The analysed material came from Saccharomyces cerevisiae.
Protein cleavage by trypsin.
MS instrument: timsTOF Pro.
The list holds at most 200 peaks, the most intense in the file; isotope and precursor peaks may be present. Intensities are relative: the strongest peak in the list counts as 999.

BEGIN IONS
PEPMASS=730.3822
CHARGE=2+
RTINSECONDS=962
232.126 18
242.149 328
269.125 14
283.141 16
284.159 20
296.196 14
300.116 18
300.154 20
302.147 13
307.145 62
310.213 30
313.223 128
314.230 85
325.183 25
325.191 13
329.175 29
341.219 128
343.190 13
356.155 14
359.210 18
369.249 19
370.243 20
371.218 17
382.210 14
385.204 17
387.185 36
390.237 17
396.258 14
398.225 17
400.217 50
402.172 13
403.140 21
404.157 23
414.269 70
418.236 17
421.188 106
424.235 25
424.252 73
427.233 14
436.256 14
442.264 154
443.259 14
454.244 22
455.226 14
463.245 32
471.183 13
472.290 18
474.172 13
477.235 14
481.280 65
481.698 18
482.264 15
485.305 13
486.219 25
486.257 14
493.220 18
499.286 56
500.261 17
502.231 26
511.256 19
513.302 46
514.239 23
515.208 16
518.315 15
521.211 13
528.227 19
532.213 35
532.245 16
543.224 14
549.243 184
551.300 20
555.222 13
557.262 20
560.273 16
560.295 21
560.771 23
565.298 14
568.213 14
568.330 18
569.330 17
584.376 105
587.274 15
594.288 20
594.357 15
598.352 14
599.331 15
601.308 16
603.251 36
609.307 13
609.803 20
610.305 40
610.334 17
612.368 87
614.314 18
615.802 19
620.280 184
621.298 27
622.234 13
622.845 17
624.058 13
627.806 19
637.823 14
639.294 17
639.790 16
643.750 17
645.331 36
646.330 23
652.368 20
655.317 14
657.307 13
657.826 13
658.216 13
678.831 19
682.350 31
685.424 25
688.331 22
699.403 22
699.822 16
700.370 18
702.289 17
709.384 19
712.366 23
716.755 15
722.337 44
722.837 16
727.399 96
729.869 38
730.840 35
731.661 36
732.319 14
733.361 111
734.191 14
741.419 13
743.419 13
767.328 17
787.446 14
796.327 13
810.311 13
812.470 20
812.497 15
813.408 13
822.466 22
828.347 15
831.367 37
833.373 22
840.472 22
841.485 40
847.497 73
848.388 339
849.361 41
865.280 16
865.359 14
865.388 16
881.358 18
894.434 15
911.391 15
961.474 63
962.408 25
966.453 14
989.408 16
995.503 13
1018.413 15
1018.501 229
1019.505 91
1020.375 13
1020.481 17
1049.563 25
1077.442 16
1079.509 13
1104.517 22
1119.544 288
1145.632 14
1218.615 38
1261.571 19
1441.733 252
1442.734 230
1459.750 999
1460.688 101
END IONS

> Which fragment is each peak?
y2 307.145
y3 421.188
y4 549.243
y5 620.280
y6 733.361
y7 848.388
y8 961.474
y9 1018.501
y10 1119.544
y10++ 560.273
y11 1218.615
y11++ 609.803
y12++ 645.331
b3 242.149
b4 341.219
b5 442.264
b6 499.286
b7 612.368
b8 727.399
b9 840.472
y3-NH3 404.157
y4-NH3 532.213
y5-NH3 603.251
y7-NH3 831.367
b5-H2O 424.252
b6-H2O 481.280
b7-H2O 594.357
b8-H2O 709.384
b9-H2O 822.466
a4 313.223
a5 414.269
a7 584.376
a8 699.403
precursor 1459.750
internal DLA 300.154
internal TGLD 387.185
internal QNC[Carbamidomethyl] 403.140
internal AQNC[Carbamidomethyl] 474.172
y10++ M+1 560.771
y9 M+1 1019.505

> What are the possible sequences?
  LGAVTGLDLAQNC[Carbamidomethyl]K: near certain

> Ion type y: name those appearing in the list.
y2, y3, y4, y5, y6, y7, y8, y9, y10, y11 and y12.

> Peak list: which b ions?
b3, b4, b5, b6, b7, b8 and b9.

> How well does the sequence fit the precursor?
That is an error of -0.1 ppm, since the calculated m/z is 730.3823.

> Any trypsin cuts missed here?
Missed cleavages: none.